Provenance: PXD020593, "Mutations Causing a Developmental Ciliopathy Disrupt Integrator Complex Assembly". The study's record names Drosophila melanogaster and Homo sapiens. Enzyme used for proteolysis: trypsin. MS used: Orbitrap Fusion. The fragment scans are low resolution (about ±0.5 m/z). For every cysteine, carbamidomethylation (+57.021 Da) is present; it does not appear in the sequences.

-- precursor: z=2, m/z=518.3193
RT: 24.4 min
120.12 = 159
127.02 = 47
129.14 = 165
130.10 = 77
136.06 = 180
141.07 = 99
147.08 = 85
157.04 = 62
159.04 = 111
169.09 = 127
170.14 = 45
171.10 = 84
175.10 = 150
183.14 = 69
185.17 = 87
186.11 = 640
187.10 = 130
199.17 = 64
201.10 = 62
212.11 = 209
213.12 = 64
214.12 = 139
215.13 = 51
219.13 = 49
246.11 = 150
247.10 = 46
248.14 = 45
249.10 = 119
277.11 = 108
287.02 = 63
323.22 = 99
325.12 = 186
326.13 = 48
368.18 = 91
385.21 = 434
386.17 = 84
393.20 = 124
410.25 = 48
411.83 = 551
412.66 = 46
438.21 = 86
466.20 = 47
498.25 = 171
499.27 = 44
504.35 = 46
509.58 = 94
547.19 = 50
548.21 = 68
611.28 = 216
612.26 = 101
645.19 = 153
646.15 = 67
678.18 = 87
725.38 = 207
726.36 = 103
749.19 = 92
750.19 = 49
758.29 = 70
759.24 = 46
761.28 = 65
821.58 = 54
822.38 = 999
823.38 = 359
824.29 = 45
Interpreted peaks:
- 157.04: y1-H2O
- 175.10: y1
- 186.11: a2
- 214.12: b2
- 368.18: y3-NH3
- 385.21: y3
- 386.17: y3 M+1
- 411.83: y7(2+)
- 498.25: y4
- 499.27: y4 M+1
- 611.28: y5
- 612.26: y5 M+1
- 725.38: y6
- 726.36: y6 M+1
- 822.38: y7
- 823.38: y7 M+1
Putative IDs:
1) NVPNLIPLR (confidence 99%)
Elemental formula: C47H82N14O12 | Theoretical neutral mass: 1034.6237 Da | Mass error: +0.4 ppm | Bond coverage: 6 of 8 | Protein match: Transcription-associated protein 1 (Nipped-A, Q8I8U7) | Position in protein: 1308-1316 | Neutral mass: 1034.624 Da